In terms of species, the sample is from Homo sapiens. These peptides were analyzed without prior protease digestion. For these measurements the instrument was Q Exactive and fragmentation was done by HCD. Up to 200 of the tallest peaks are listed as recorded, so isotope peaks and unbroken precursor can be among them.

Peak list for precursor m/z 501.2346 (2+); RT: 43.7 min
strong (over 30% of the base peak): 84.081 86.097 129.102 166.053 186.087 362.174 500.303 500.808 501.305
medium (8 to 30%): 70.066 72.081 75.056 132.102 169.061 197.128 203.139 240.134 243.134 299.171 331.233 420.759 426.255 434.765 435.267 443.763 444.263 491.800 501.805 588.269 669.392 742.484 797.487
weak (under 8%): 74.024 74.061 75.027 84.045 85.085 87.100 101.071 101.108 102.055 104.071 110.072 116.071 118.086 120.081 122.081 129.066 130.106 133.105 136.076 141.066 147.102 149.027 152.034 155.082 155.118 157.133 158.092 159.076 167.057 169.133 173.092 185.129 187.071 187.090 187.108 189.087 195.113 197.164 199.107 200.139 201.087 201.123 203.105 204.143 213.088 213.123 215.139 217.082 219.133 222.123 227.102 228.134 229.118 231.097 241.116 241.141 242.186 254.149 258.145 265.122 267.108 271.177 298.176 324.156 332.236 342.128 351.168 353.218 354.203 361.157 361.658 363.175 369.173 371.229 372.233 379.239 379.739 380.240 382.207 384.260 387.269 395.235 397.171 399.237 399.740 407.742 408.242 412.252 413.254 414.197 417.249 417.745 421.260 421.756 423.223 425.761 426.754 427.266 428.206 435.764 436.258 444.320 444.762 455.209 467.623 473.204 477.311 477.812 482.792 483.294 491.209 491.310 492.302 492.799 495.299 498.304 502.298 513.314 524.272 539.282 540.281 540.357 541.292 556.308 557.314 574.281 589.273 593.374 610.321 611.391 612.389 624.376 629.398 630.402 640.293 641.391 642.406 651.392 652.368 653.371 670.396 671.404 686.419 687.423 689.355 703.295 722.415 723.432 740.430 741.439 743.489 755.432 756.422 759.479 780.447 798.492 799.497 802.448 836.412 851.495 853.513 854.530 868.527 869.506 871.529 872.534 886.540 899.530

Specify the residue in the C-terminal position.
The residue is methionine (M).

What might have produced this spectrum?
GQIDPEPVM[+15.9949]
Probability: 0.99
Alternative assignments: -

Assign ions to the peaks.
70.066 imm(P), 72.081 imm(V), 84.045 imm(E-H2O), 86.097 imm(L/I), 87.100 imm(L/I) isotope, 101.071 imm(Q), 102.055 imm(E), 158.092 a(2), 166.053 y(1), 167.057 y(1) isotope, 169.061 b(2)-NH3, 186.087 b(2), 187.090 b(2) isotope, 201.123 y(2)-CH4SO, 265.122 y(2), 271.177 a(3), 298.176 y(3)-CH4SO, 299.171 b(3), 324.156 PEP internal, 342.128 DPE internal, 362.174 y(3), 363.175 y(3) isotope, 397.171 b(4)-NH3, 414.197 b(4), 423.223 PEPV internal, 473.204 y(4)-H2O, 524.272 y(5)-CH4SO, 588.269 y(5), 589.273 y(5) isotope, 640.293 b(6), 703.295 y(6), 836.412 b(8)
Probably co-isolated: KEIGQLKAI, charge 2, m/z 500.32; its peaks: 132.102 y(1), 203.139 y(2), 258.145 b(2), 331.233 y(3), 371.229 b(3), 444.320 y(4), 556.308 b(5), 629.398 y(6), 669.392 b(6), 742.484 y(7), 797.487 b(7), 868.527 b(8), 871.529 y(8)